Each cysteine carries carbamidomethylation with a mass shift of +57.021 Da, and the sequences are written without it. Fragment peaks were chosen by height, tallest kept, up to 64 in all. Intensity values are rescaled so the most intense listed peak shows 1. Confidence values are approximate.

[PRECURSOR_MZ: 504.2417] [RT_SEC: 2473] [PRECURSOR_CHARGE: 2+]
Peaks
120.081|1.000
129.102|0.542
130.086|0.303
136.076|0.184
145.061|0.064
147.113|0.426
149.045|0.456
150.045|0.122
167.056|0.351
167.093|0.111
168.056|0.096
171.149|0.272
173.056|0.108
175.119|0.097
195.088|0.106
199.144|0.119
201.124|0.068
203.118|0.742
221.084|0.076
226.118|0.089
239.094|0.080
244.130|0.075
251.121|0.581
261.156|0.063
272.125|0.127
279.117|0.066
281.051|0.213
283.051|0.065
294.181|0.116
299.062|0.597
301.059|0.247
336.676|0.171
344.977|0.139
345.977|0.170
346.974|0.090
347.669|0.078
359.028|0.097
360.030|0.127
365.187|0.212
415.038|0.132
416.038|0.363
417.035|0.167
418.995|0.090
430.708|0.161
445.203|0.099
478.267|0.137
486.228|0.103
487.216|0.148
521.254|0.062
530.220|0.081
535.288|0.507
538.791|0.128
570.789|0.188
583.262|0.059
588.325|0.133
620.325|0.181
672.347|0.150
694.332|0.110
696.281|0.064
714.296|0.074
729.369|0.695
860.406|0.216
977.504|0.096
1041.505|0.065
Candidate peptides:
  FMGHGPSFK, almost certain, 99%
PTMs: none
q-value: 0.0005
Precursor neutral mass: 1006.469 Da
Peptide ends: one end was not made by the enzyme
Ions assigned: [(147.11, "y1 +K"), (294.18, "y2 +F"), (478.27, "y4 +PS"), (535.29, "y5 +G"), (672.35, "y6 +H"), (336.68, "y6++"), (729.37, "y7 +G"), (365.19, "y7++"), (860.41, "y8 +M"), (430.71, "y8++"), (279.12, "b2 +FM"), (530.22, "b5 +GHG"), (714.30, "b7 +PS"), (129.10, "y1-H2O"), (130.09, "y1-NH3"), (251.12, "a2"), (120.08, "imm F")]

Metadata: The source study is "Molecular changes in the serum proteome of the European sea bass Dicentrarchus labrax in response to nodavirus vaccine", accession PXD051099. The sample under study is from Dicentrarchus labrax. Recorded for this sample: material: blood serum. Digestion: trypsin. Source instrument: Orbitrap Exploris 480.